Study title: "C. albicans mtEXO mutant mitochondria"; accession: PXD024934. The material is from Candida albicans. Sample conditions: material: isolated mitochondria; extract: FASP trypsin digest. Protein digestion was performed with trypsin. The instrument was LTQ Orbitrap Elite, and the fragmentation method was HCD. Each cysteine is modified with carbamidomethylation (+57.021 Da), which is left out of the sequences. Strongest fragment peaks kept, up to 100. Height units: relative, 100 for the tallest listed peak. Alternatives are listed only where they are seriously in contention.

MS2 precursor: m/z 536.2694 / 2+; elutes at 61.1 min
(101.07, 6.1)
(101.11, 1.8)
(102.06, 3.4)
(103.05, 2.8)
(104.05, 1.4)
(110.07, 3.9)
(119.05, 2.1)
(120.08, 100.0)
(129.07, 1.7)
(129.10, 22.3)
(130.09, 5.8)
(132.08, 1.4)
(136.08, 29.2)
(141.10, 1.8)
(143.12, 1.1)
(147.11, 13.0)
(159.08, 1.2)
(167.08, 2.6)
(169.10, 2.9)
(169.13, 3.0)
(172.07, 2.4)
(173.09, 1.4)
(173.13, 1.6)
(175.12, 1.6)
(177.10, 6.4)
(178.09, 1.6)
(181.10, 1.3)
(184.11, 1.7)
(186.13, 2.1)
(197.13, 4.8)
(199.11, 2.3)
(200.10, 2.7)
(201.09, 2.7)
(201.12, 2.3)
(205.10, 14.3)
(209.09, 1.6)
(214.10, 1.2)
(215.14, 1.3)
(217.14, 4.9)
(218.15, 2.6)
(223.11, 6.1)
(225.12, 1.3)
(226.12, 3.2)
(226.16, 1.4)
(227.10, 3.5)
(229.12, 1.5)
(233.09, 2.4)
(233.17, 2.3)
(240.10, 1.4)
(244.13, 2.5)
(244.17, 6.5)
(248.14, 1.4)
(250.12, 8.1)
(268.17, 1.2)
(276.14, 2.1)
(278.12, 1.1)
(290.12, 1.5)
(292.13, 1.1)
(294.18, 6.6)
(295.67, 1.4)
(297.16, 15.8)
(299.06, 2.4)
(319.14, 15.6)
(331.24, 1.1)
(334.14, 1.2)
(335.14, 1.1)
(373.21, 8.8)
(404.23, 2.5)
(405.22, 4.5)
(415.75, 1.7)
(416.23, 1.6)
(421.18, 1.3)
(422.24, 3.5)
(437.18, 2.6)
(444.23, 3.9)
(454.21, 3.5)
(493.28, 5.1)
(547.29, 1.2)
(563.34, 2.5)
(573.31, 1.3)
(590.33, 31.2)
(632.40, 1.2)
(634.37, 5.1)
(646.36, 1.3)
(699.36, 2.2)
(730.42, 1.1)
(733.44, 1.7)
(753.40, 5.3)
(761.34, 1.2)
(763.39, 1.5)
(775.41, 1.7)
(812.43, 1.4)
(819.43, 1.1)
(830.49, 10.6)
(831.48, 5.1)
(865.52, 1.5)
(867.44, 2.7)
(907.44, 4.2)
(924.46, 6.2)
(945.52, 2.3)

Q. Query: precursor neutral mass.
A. 1070.524 Da; that is (m/z − 1.00728) times 2.

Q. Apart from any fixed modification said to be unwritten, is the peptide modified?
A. No, nothing to report.

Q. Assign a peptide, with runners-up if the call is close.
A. FGNYPAQFK
Assignment confidence: secure
Lower-ranked matches: none

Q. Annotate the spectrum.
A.
| m/z | ion |
|---|---|
| 101.07 | imm. Q |
| 101.11 | imm. K |
| 120.08 | imm. F |
| 129.10 | y1-18 |
| 130.09 | y1-17 |
| 136.08 | imm. Y |
| 141.10 | int(PA-28) |
| 147.11 | y1 |
| 169.10 | int(PA) |
| 172.07 | int(GN) |
| 177.10 | a2 |
| 200.10 | int(AQ) |
| 205.10 | b2 |
| 248.14 | int(QF-28) |
| 250.12 | int(NY-28) |
| 276.14 | int(QF) |
| 278.12 | int(NY) |
| 294.18 | y2 |
| 295.67 | y5(2+) |
| 297.16 | int(PAQ) |
| 319.14 | b3 |
| 335.14 | int(GNY) |
| 404.23 | y3-18 |
| 405.22 | y3-17 |
| 422.24 | y3 |
| 444.23 | int(PAQF) |
| 493.28 | y4 |
| 573.31 | y5-17 |
| 590.33 | y5 |
| 753.40 | y6 |
| 867.44 | y7 |
| 907.44 | y8-17 |
| 924.46 | y8 |

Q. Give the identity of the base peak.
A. At m/z 120.08: imm. F, corresponding to the immonium ion of phenylalanine.